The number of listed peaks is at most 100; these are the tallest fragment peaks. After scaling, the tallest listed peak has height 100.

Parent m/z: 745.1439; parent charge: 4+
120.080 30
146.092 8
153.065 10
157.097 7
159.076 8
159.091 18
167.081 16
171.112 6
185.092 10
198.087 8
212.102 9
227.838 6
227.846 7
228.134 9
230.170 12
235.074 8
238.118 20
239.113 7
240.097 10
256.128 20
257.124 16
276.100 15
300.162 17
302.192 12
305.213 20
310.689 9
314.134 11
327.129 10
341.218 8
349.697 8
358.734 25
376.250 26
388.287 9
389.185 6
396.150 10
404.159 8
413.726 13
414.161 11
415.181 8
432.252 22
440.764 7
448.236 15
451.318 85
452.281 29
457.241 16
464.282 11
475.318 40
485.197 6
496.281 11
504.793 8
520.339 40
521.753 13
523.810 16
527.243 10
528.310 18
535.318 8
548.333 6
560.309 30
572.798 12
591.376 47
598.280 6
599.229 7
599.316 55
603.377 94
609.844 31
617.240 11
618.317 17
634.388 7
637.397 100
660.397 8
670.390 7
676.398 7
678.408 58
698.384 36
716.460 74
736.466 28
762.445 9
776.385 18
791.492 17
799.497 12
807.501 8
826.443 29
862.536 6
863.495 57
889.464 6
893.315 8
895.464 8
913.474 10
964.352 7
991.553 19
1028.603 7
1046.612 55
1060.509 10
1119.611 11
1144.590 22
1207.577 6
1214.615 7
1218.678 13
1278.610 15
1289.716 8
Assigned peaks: internal-PS-CO (157.097); internal-AS (159.076); internal-PS-H2O (167.081); internal-VA (171.112); internal-PS (185.092); internal-VQ (228.134); internal-PSA-H2O (238.118); internal-PSA (256.128); internal-QQ (257.124); internal-M[Oxidation]Q (276.100); intact tag (305.213); internal-VQL (341.218); b1 (376.250); internal-QLM[Oxidation] (389.185); internal-M[Oxidation]QQ (404.159); y1 (451.318); b2 (475.318); y2-H3PO4 (520.339); y8-H3PO4 2+ (523.810); y8 2+ (572.798); y3-H3PO4 (591.376); b3 (603.377); y2 (618.317); y4-H3PO4 (678.408); b4 (716.460); y4 (776.385); y5-H3PO4 (791.492); b5-CH4SO (799.497); y6-H3PO4 (862.536); b5 (863.495); y5 (889.464); b6 (991.553); y8-H3PO4 (1046.612); b7 (1119.611); y8 (1144.590); b8 (1218.678); b9 (1289.716)
Candidates, best first:
- [TMTpro]-AVQLM[Oxidation]QQVASN[Deamidated]GATLPSALSAS[Phospho]K[TMTpro], 90%
Intensity explained: 50% | Bond coverage: 14 of 22 | Source protein: BAR/IMD domain-containing adapter protein 2 (BAIAP2, Q9UQB8) | Residues: 240-262 | Measured neutral mass: 2976.546 Da | Order taken from the database: S10-L15, P16-A18, S20-A21

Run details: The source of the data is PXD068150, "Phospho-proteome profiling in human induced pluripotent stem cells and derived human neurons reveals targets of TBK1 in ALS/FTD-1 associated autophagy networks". Species sampled: Homo sapiens. Conditions of this sample: method: TMTpro 18-plex, Orbitrap HCD MS2. Cleavage enzyme: trypsin. Fragmentation by HCD.